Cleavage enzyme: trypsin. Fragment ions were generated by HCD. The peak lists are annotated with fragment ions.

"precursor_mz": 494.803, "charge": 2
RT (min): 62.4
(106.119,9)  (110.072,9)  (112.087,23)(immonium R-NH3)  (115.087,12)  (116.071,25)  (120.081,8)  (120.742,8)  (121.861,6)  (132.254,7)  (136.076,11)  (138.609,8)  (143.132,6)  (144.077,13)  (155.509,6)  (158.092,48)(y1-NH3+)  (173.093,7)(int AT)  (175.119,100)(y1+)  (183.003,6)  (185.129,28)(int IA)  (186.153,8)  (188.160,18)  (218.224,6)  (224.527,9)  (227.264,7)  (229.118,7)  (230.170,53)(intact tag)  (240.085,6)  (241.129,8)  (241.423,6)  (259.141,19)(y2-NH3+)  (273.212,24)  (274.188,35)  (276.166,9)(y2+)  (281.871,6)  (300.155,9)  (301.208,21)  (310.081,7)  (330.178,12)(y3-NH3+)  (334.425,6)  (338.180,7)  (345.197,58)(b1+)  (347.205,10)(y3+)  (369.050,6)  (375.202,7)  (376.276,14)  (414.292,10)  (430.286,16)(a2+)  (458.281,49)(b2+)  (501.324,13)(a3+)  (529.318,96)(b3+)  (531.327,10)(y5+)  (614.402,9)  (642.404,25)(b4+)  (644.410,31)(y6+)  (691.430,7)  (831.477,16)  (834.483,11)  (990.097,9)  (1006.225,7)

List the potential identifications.
[TMT6plex]-DIAIATR
Estimated probability: 99%

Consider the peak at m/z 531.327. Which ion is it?
m/z 531.327 is due to y5+, that is, the last 5 residues (AIATR), charge 1+.

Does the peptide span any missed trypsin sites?
There are none.